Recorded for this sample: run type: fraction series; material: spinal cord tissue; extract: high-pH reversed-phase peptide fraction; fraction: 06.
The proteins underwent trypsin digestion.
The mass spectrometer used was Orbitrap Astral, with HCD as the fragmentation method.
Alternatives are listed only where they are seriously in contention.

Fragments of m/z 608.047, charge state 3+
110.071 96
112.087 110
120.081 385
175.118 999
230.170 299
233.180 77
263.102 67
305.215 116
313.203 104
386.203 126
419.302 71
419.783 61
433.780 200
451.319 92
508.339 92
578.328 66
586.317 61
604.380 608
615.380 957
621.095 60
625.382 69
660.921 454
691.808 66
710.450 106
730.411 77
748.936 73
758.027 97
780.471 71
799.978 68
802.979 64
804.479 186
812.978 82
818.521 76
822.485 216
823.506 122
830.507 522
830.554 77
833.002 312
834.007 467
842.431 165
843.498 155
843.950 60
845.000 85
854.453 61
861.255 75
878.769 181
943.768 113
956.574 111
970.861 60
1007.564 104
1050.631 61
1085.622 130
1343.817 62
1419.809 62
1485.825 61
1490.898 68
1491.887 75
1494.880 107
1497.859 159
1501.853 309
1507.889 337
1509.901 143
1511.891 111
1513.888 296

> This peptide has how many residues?
Peptide length = 10 residues.

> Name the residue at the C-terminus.
R, that is, arginine.

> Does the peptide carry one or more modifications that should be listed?
Yes. The peptide carries the following: a TMTpro tag on the N-terminus and a TMTpro tag on K1.

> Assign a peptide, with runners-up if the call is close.
(+304.21)-K(+304.21)EIIDLVLDR
Reliability: firm
Runners-up: none close

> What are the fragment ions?
Imm-R-NH3: 112.09
y(1): 175.12
whole tag: 305.22
y(3)-NH3: 386.20
b(2) 2+: 433.78
b(5) 2+: 604.38
y(5): 615.38
b(6) 2+: 660.92
b(7) 2+: 710.45
y(6): 730.41
y(7): 843.50
y(8): 956.57
y(9): 1085.62

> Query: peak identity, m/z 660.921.
The identity of the m/z 660.921 peak is b(6) 2+: the first 6 residues (KEIIDL), charge 2+.

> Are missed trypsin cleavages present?
Number missed: 1, directly after K1.

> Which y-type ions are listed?
y1, y5, y6, y7, y8 and y9.